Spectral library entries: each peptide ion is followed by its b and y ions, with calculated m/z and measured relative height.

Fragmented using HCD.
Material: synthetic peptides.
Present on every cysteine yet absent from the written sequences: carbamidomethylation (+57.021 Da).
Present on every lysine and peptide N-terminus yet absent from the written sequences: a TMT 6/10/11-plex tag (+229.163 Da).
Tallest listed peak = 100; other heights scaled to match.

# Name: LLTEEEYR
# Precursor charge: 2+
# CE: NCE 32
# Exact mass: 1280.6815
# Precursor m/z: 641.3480
| ProductMz | Height (%) | annotation |
| ----- | ----- | ----- |
| 175.119 | 33.0 | y1 |
| 338.182 | 100.0 | y2 |
| 343.254 | 32.0 | b1 |
| 456.338 | 18.0 | b2 |
| 467.225 | 18.0 | y3 |
| 557.386 | 11.0 | b3 |
| 596.267 | 18.0 | y4 |
| 686.429 | 29.0 | b4 |
| 725.310 | 5.0 | y5 |
| 815.471 | 41.0 | b5 |
| 826.358 | 17.0 | y6 |
| 939.442 | 34.0 | y7 |
| 944.514 | 82.0 | b6 |
| 1107.577 | 14.0 | b7 |
END

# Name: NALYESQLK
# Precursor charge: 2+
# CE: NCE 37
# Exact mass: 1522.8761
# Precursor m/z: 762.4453
| ProductMz | Height (%) | annotation |
| ----- | ----- | ----- |
| 344.213 | 82.0 | b1 |
| 376.276 | 68.0 | y1 |
| 415.250 | 100.0 | b2 |
| 489.360 | 41.0 | y2 |
| 528.334 | 89.0 | b3 |
| 617.418 | 17.0 | y3 |
| 691.398 | 46.0 | b4 |
| 704.450 | 51.0 | y4 |
| 820.440 | 49.0 | b5 |
| 833.493 | 31.0 | y5 |
| 907.472 | 26.0 | b6 |
| 996.556 | 45.0 | y6 |
| 1035.531 | 28.0 | b7 |
| 1109.640 | 20.0 | y7 |
| 1148.615 | 13.0 | b8 |
| 1180.677 | 15.0 | y8 |
END

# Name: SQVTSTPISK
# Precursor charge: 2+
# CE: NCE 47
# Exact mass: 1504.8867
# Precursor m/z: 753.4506
| ProductMz | Height (%) | annotation |
| ----- | ----- | ----- |
| 317.202 | 80.0 | b1 |
| 376.276 | 33.0 | y1 |
| 445.261 | 100.0 | b2 |
| 463.308 | 49.0 | y2 |
| 544.329 | 31.0 | b3 |
| 576.392 | 4.0 | y3 |
| 645.377 | 22.0 | b4 |
| 673.445 | 35.0 | y4 |
| 732.409 | 16.0 | b5 |
| 774.492 | 4.0 | y5 |
| 833.457 | 7.0 | b6 |
| 861.524 | 3.0 | y6 |
| 962.572 | 2.0 | y7 |
END

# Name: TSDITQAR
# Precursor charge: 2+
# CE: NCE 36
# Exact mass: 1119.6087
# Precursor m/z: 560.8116
| ProductMz | Height (%) | annotation |
| ----- | ----- | ----- |
| 175.119 | 48.0 | y1 |
| 246.156 | 7.0 | y2 |
| 331.218 | 16.0 | b1 |
| 374.215 | 11.0 | y3 |
| 418.250 | 3.0 | b2 |
| 475.262 | 4.0 | y4 |
| 533.277 | 100.0 | b3 |
| 588.346 | 85.0 | y5 |
| 646.361 | 43.0 | b4 |
| 703.373 | 13.0 | y6 |
| 747.409 | 31.0 | b5 |
| 790.405 | 22.0 | y7 |
| 875.467 | 23.0 | b6 |
| 946.504 | 24.0 | b7 |
END

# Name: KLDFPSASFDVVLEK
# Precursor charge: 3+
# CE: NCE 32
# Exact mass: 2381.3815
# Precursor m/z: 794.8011
| ProductMz | Height (%) | annotation |
| ----- | ----- | ----- |
| 376.276 | 19.4 | y1 |
| 408.273 | 58.3 | b3(2+) |
| 408.773 | 13.9 | y5(2+) |
| 481.807 | 13.9 | b4(2+) |
| 505.318 | 30.6 | y2 |
| 530.334 | 5.6 | b5(2+) |
| 573.850 | 11.1 | b6(2+) |
| 609.368 | 16.7 | b7(2+) |
| 618.402 | 47.2 | y3 |
| 652.884 | 22.2 | b8(2+) |
| 710.898 | 2.8 | y11(2+) |
| 717.471 | 36.1 | y4 |
| 726.419 | 11.1 | b9(2+) |
| 783.932 | 100.0 | b10(2+) |
| 784.432 | 58.3 | y12(2+) |
| 815.539 | 11.1 | b3 |
| 816.539 | 16.7 | y5 |
| 833.466 | 55.6 | b11(2+) |
| 883.000 | 30.6 | b12(2+) |
| 931.566 | 13.9 | y6 |
| 939.542 | 8.3 | b13(2+) |
| 962.608 | 5.6 | b4 |
| 1004.064 | 5.6 | b14(2+) |
| 1078.635 | 5.6 | y7 |
| 1165.667 | 5.6 | y8 |
| 1420.788 | 5.6 | y11 |
| 1567.857 | 8.3 | y12 |
END

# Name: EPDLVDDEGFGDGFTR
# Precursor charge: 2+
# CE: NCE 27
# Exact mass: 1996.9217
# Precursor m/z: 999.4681
| ProductMz | Height (%) | annotation |
| ----- | ----- | ----- |
| 175.119 | 9.0 | y1 |
| 276.167 | 2.0 | y2 |
| 359.213 | 95.0 | b1 |
| 456.266 | 1.0 | b2 |
| 480.257 | 100.0 | y4 |
| 571.292 | 61.0 | b3 |
| 595.283 | 2.0 | y5 |
| 652.305 | 4.0 | y6 |
| 684.377 | 10.0 | b4 |
| 783.445 | 14.0 | b5 |
| 799.373 | 2.0 | y7 |
| 820.365 | 13.0 | y15(2+) |
| 856.395 | 20.0 | y8 |
| 898.472 | 39.0 | b6 |
| 985.437 | 47.0 | y9 |
| 1013.499 | 42.0 | b7 |
| 1100.464 | 36.0 | y10 |
| 1142.542 | 14.0 | b8 |
| 1199.563 | 4.0 | b9 |
| 1215.491 | 12.0 | y11 |
| 1314.560 | 6.0 | y12 |
| 1346.631 | 4.0 | b10 |
| 1403.653 | 2.0 | b11 |
| 1427.644 | 32.0 | y13 |
| 1518.680 | 36.0 | b12 |
| 1542.671 | 1.0 | y14 |
| 1575.701 | 1.0 | b13 |
| 1639.724 | 37.0 | y15 |
| 1722.770 | 1.0 | b14 |
| 1823.817 | 2.0 | b15 |
END

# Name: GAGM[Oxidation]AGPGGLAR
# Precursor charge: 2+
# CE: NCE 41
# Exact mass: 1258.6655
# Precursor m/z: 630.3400
| ProductMz | Height (%) | annotation |
| ----- | ----- | ----- |
| 175.119 | 100.0 | y1 |
| 246.156 | 11.0 | y2 |
| 285.672 | 1.0 | y6(2+) |
| 287.192 | 33.0 | b1 |
| 314.182 | 1.0 | y7(2+) |
| 358.229 | 26.0 | b2 |
| 359.240 | 6.0 | y3 |
| 415.250 | 29.0 | b3 |
| 416.262 | 9.0 | y4 |
| 473.283 | 4.0 | y5 |
| 562.286 | 13.0 | b4 |
| 570.336 | 31.0 | y6 |
| 627.357 | 56.0 | y7 |
| 633.323 | 8.0 | b5 |
| 690.344 | 25.0 | b6 |
| 698.394 | 62.0 | y8 |
| 844.418 | 3.0 | b8 |
| 845.430 | 2.0 | y9 |
| 901.440 | 11.0 | b9 |
| 902.451 | 4.0 | y10 |
| 1014.524 | 4.0 | b10 |
END

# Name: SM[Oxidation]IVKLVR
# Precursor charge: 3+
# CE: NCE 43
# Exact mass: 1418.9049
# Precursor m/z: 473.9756
| ProductMz | Height (%) | annotation |
| ----- | ----- | ----- |
| 175.119 | 100.0 | y1 |
| 274.187 | 7.0 | y2 |
| 317.202 | 22.0 | b1 |
| 372.768 | 4.0 | y4(2+) |
| 387.271 | 10.0 | y3 |
| 422.303 | 8.0 | y5(2+) |
| 464.238 | 10.0 | b2 |
| 478.845 | 9.0 | y6(2+) |
| 517.328 | 5.0 | b5(2+) |
| 573.870 | 1.0 | b6(2+) |
| 577.322 | 4.0 | b3 |
| 676.390 | 1.0 | b4 |
| 744.529 | 5.0 | y4 |
| 843.598 | 5.0 | y5 |
| 956.682 | 1.0 | y6 |
END

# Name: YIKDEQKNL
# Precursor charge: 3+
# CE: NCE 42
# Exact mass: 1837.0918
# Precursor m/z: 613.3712
| ProductMz | Height (%) | annotation |
| ----- | ----- | ----- |
| 132.102 | 1.0 | y1 |
| 246.145 | 3.0 | y2 |
| 366.234 | 5.0 | y4(2+) |
| 393.234 | 91.0 | b1 |
| 432.291 | 11.0 | b3(2+) |
| 489.805 | 100.0 | b4(2+) |
| 506.318 | 30.0 | b2 |
| 554.326 | 27.0 | b5(2+) |
| 603.403 | 29.0 | y3 |
| 618.355 | 22.0 | b6(2+) |
| 666.898 | 19.0 | y7(2+) |
| 723.440 | 19.0 | y8(2+) |
| 731.461 | 22.0 | y4 |
| 860.504 | 36.0 | y5 |
| 863.576 | 2.0 | b3 |
| 975.531 | 18.0 | y6 |
| 978.602 | 11.0 | b4 |
| 1107.645 | 4.0 | b5 |
| 1235.704 | 4.0 | b6 |
END

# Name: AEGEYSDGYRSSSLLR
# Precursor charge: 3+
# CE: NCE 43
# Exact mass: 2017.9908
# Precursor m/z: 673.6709
| ProductMz | Height (%) | annotation |
| ----- | ----- | ----- |
| 175.119 | 100.0 | y1 |
| 288.203 | 9.0 | y2 |
| 301.207 | 22.0 | b1 |
| 401.287 | 4.0 | y3 |
| 409.746 | 3.0 | y7(2+) |
| 430.250 | 23.0 | b2 |
| 487.271 | 19.0 | b3 |
| 491.277 | 2.0 | y8(2+) |
| 519.788 | 81.0 | y9(2+) |
| 575.351 | 14.0 | y5 |
| 616.314 | 56.0 | b4 |
| 662.383 | 32.0 | y6 |
| 679.315 | 3.0 | b10(2+) |
| 702.349 | 5.0 | y12(2+) |
| 722.831 | 1.0 | b11(2+) |
| 766.347 | 2.0 | b12(2+) |
| 766.871 | 2.0 | y13(2+) |
| 779.377 | 13.0 | b5 |
| 795.381 | 5.0 | y14(2+) |
| 809.863 | 8.0 | b13(2+) |
| 859.903 | 1.0 | y15(2+) |
| 866.409 | 7.0 | b6 |
| 922.947 | 3.0 | b15(2+) |
| 981.436 | 16.0 | b7 |
| 1038.458 | 5.0 | b8 |
END

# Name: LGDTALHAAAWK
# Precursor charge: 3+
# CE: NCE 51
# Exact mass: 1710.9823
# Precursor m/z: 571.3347
| ProductMz | Height (%) | annotation |
| ----- | ----- | ----- |
| 343.254 | 16.0 | b1 |
| 376.276 | 29.0 | y1 |
| 400.276 | 9.0 | b2 |
| 469.269 | 1.0 | b7(2+) |
| 515.303 | 100.0 | b3 |
| 562.355 | 15.0 | y2 |
| 599.351 | 3.0 | y9(2+) |
| 616.350 | 66.0 | b4 |
| 633.392 | 9.0 | y3 |
| 687.387 | 68.0 | b5 |
| 704.429 | 7.0 | y4 |
| 775.466 | 4.0 | y5 |
| 800.472 | 22.0 | b6 |
END